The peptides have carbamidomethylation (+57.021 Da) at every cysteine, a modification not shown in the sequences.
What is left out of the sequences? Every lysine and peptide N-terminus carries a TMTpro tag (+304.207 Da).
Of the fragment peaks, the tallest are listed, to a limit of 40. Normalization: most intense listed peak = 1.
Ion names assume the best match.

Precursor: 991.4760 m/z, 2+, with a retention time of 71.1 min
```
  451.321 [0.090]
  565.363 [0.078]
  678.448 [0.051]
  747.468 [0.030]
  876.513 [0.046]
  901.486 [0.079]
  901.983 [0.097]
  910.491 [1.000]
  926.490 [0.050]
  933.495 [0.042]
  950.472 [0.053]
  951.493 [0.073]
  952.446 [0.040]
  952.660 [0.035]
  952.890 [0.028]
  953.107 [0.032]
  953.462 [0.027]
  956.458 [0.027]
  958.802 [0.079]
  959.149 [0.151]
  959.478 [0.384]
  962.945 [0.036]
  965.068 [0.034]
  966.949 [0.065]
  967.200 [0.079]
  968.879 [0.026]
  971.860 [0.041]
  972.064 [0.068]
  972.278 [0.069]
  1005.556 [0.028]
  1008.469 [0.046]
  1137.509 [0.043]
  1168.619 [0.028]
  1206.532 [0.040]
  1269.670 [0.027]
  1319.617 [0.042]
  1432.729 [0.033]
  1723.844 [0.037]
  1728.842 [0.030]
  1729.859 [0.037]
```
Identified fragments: y1 at 451.321; y2 at 565.363; y3 at 678.448; b5 at 1008.469; b6 at 1137.509; y4-H3PO4 at 747.468; y5-H3PO4 at 876.513; y6-H3PO4 at 1005.556; y7-H3PO4 at 1168.619; y8-H3PO4 at 1269.670; y9-H3PO4 at 1432.729; b7-H3PO4 at 1206.532; b8-H3PO4 at 1319.617; parent-CH4SO²⁺ at 959.478
Interpretation: M[Oxidation]YTYEES[Phospho]INK
Match confidence: 0.99
Alternative assignments: n/a
Modifications: oxidation on M1 and phosphorylation on S7
Elemental formula: C72[13C]14H135N14[15N]4O30PS
Calculated mass: 1980.9401 Da
Mass error: -1.3 ppm
Share of listed intensity explained: 29%
Bond coverage: 5 of 9

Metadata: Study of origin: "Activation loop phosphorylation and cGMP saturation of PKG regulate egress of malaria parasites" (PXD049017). The analysed material came from Plasmodium falciparum 3D7. Sample conditions: strain: 3D7; material: schizonts; treatment: compound 2 for 2 h then washout for 15 min; extract: phosphopeptides (SMOAC TiO2 and Fe-NTA), high pH reversed-phase fraction; tmt mix: PKG-GFP control, pkg T695A and pkg T695E lines (rapamycin treated), 3 biological x 2 technical replicates; fraction: 4. Protein digestion was performed with trypsin. MS/MS on Orbitrap Eclipse, fragmentation by CID.